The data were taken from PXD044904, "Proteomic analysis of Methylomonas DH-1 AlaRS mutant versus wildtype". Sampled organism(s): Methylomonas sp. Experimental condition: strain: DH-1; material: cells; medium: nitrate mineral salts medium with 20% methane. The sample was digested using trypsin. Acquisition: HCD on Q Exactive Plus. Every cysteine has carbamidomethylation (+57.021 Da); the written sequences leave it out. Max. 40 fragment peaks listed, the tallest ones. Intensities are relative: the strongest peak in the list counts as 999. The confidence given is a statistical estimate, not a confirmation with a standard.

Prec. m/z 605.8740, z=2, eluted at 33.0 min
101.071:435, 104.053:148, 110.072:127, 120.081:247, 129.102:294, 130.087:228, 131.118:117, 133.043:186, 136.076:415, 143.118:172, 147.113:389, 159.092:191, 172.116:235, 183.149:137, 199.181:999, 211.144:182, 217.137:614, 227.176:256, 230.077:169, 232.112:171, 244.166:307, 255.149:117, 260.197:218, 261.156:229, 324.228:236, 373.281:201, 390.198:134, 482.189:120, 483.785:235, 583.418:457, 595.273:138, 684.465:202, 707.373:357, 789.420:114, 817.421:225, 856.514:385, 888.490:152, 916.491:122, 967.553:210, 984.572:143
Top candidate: LLQGDTPLLLK
Estimated confidence: confident
Alternatives: n/a
Mods: none
Precursor error: +0.1 ppm
Bonds covered: 7 of 10
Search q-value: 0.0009
Source protein: ATP-dependent RNA helicase DeaD (deaD, A0A291IIU0)
Order taken from the database: G4-D5, P7-L8
Peak annotations:
| m/z | ion |
|---|---|
| 101.07 | Imm-Q |
| 129.10 | y1-H2O |
| 130.09 | y1-NH3 |
| 147.11 | y1 |
| 183.15 | int. PL-CO |
| 199.18 | a2 |
| 211.14 | int. PL |
| 227.18 | b2 |
| 260.20 | y2 |
| 324.23 | int. PLL |
| 373.28 | y3 |
| 483.79 | y9-H2O++ |
| 583.42 | y5 |
| 684.47 | y6 |
| 707.37 | b7-H2O |
| 856.51 | y8 |
| 967.55 | y9-NH3 |
| 984.57 | y9 |